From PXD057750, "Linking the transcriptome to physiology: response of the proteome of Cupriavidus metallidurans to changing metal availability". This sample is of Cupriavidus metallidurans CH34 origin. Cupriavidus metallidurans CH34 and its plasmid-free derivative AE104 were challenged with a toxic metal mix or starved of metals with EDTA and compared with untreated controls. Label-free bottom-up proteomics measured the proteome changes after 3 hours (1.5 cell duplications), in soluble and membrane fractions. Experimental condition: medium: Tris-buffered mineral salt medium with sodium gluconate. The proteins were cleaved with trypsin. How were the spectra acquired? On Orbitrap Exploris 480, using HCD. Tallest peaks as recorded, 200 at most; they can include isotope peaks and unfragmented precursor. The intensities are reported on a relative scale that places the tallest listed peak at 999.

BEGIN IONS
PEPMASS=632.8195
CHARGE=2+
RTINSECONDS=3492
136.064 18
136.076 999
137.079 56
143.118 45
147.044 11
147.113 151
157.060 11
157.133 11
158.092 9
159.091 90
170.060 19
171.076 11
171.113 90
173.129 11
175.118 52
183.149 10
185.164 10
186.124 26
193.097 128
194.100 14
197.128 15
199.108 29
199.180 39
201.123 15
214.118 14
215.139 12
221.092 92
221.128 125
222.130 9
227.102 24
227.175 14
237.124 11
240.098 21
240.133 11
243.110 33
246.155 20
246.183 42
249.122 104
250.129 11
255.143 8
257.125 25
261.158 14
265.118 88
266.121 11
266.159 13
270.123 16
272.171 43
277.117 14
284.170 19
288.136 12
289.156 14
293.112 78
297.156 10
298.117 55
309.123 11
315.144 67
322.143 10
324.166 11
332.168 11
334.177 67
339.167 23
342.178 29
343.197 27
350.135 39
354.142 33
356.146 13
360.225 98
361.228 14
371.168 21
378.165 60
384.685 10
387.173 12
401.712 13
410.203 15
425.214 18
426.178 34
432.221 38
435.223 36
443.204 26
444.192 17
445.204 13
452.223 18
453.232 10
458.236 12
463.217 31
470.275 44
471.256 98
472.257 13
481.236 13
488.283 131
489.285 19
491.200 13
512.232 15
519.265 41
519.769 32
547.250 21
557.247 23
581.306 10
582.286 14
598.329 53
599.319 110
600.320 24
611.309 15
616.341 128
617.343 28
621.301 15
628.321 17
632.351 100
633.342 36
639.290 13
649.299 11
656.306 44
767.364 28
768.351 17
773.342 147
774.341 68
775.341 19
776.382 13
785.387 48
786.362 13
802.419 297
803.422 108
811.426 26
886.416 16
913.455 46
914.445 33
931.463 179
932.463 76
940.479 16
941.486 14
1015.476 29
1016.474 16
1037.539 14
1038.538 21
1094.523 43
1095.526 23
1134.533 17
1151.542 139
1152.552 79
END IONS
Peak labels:
y1 147.113
y2 246.183
y3 360.225
y4 488.283
y5 616.341
y6 802.419
y6 2+ 401.712
y7 931.463
y8 1094.523
y9 1151.542
b2 171.113
b3 334.177
b4 463.217
b5 649.299
y3-NH3 343.197
y4-H2O 470.275
y4-NH3 471.256
y5-NH3 599.319
y6-NH3 785.387
y7-H2O 913.455
y7-NH3 914.445
y9-NH3 1134.533
b4-H2O 445.204
a2 143.118
a4 435.223
a5 621.301
internal NV-CO 186.124
internal GY-CO 193.097
internal NV 214.118
internal GY 221.092
internal QN 243.110
internal QQ 257.125
internal YE-CO 265.118
internal YE 293.112
internal WQ 315.144
internal QNV 342.178
internal GYE 350.135
internal QQN 371.168
internal WQQ 443.204
internal WQQN 557.247
Imm-Y 136.076
Imm-W 159.091
Imm-Y isotope 137.079
internal GY-CO isotope 194.100
internal YE-CO isotope 266.121
y3 isotope 361.228
y4-NH3 isotope 472.257
y4 isotope 489.285
y5-NH3 isotope 600.320
y5 isotope 617.343
y6 isotope 803.422
y7 isotope 932.463
y8 isotope 1095.526
y9 isotope 1152.552
Best hit: LGYEWQQNVK
Probability: 99%
Monoisotopic mass: 1263.6248 Da
Mass error: -0.3 ppm
Intensity explained: 67%
Bond coverage: 9 of 9
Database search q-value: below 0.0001
Protein match: DUF1835 domain-containing protein (Rmet_3374, Q1LHY0)
Position in protein: 162-171
Organism: Cupriavidus metallidurans
Observed mass: 1263.624 Da
Order not shown by the fragments: none
Another precursor seems to contribute: TFEIPEDGEAR [z=2] - y1 175.118, y2 246.155, b2 249.122, b3 378.165, y4 432.221, y5 547.250, y7 773.342